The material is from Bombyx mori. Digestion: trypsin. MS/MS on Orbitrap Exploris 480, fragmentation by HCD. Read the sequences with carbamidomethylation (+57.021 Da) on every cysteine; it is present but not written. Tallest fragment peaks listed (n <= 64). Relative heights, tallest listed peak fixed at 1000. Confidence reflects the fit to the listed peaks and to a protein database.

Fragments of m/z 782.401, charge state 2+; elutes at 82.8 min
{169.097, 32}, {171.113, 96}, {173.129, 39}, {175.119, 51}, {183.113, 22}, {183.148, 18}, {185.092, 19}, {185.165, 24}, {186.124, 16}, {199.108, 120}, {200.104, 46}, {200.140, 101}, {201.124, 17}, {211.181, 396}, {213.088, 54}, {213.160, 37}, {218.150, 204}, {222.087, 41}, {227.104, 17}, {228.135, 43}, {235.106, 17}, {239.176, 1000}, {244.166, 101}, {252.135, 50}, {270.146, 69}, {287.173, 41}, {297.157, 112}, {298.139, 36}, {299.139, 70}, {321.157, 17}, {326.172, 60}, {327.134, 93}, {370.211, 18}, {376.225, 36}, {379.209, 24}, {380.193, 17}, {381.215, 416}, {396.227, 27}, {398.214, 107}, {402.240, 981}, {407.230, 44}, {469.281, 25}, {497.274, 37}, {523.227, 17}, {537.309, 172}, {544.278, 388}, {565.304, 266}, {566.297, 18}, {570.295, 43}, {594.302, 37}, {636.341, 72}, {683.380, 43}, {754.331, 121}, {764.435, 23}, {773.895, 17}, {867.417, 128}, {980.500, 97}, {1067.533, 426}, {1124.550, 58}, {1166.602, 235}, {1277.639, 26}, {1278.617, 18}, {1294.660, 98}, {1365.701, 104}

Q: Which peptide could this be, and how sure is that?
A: {"TPAQVSLLCSQGFR": "99%"}

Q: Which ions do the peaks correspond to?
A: 1067.533 [y9] | 1166.602 [y10] | 867.417 [y7] | 754.331 [y6] | 199.108 [b2] | 297.157 [internal-PAQ] | 1365.701 [y12] | 1294.660 [y11] | 980.500 [y8] | 171.113 [a2] | 270.146 [b3] | 175.119 [y1] | 252.135 [b3-18] | 594.302 [y5] | 497.274 [b5] | 396.227 [internal-PAQV] | 1277.639 [y11-17] | 469.281 [a5] | 379.209 [y3] | 566.297 [b6-18] | 380.193 [b4-18] | 773.895 [precursor-17^2]